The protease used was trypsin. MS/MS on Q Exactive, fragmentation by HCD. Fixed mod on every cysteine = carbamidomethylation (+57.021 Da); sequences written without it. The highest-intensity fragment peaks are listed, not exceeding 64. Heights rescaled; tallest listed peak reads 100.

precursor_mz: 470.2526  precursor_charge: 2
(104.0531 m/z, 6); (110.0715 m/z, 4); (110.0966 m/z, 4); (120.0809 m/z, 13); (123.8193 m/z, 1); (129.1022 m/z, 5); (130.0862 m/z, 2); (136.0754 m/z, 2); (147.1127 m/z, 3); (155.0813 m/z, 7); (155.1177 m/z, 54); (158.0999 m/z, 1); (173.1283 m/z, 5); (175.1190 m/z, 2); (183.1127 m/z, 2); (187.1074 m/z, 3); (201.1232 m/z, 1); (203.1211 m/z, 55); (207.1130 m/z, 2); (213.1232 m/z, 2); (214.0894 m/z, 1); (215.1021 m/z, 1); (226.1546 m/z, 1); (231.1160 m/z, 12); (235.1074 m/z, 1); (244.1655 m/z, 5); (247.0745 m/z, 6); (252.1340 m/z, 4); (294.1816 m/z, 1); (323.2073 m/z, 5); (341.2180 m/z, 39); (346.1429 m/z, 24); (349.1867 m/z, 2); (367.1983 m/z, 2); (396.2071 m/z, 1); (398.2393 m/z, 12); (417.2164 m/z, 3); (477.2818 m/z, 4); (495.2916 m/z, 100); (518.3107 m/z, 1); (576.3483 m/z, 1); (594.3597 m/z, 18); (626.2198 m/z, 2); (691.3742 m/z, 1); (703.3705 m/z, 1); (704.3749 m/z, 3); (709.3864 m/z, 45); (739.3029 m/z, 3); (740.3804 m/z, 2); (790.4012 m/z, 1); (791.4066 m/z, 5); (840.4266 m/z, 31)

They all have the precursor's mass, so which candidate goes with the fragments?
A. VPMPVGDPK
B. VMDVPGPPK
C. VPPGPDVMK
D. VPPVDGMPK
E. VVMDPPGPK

VMDVPGPPK, option B. Tally of matched b and y ions: 3 for A, 10 for B, 3 for C, 4 for D and 5 for E.

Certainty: almost certain
Explained peaks:
104.0531  Imm-M
129.1022  y(1)-H2O
130.0862  y(1)-NH3
147.1127  y(1)
155.0813  internal-PG
187.1074  internal-DV-CO
203.1211  a(2)
215.1021  internal-DV
226.1546  y(2)-H2O
231.1160  b(2)
244.1655  y(2)
247.0745  internal-MD
252.1340  internal-PGP
323.2073  y(3)-H2O
341.2180  y(3)
346.1429  b(3)
349.1867  internal-PGPP
398.2393  y(4)
495.2916  y(5)
594.3597  y(6)
691.3742  y(7)-H2O
709.3864  y(7)
840.4266  y(8)